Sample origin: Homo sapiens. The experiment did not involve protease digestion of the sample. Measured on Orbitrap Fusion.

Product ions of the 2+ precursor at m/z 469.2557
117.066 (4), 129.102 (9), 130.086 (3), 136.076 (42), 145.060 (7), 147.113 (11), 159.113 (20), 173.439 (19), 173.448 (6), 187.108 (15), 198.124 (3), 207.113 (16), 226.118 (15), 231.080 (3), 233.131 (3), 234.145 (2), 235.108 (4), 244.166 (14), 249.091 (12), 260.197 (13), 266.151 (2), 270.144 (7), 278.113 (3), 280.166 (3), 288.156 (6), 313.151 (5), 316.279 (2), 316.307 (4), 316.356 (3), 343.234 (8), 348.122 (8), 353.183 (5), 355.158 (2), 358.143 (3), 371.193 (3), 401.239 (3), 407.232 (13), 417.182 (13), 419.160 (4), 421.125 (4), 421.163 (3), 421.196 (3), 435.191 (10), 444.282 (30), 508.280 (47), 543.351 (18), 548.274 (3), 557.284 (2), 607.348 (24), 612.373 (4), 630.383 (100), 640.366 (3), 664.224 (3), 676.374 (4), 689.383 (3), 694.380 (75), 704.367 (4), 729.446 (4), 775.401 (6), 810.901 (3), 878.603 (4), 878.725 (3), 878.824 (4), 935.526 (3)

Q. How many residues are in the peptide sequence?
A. Its length is 9 residues.

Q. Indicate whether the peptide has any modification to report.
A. Yes. The peptide carries the following: oxidation on M7.

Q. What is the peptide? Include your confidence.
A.
  GSVSVTM[Oxidation]IK [0.99]

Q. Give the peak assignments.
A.
117.066	a2
129.102	y1-H2O
130.086	y1-NH3
145.060	b2
147.113	y1
226.118	b3-H2O
260.197	y2
270.144	SVT-H2O internal
288.156	SVT internal
313.151	b4-H2O
343.234	y3-CH4SO
407.232	y3
435.191	SVTM[Oxidation] internal
444.282	y4-CH4SO
508.280	y4
543.351	y5-CH4SO
607.348	y5
630.383	y6-CH4SO
676.374	y6-H2O
694.380	y6
729.446	y7-CH4SO

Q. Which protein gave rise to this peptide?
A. Spindlin-3 (SPIN3, Q5JUX0), residues 21 to 29.

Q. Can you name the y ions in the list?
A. y1, y2, y3, y4, y5 and y6.

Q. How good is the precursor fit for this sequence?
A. Theory gives m/z 469.2548; the error is then +1.9 ppm.